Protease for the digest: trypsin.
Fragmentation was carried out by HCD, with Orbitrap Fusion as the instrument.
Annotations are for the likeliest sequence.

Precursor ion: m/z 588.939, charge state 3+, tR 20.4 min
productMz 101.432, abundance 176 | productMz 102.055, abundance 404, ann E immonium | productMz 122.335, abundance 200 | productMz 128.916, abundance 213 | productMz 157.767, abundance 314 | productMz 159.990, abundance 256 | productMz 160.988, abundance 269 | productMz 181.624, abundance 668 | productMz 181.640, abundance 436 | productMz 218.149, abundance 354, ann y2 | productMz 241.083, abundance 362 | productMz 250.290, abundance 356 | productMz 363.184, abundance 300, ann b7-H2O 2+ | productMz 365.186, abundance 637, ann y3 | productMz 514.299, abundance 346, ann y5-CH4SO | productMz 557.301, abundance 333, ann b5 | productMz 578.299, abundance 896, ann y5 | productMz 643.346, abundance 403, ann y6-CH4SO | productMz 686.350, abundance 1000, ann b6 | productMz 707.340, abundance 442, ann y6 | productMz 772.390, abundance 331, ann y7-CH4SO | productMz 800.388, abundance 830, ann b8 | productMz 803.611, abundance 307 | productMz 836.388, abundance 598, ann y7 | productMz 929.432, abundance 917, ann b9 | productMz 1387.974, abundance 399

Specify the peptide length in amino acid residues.
The peptide is 16 residues long.

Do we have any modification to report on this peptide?
Yep: oxidation on M14.

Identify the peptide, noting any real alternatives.
  ATRVEEGGEEENVM[Oxidation]AK: 0.99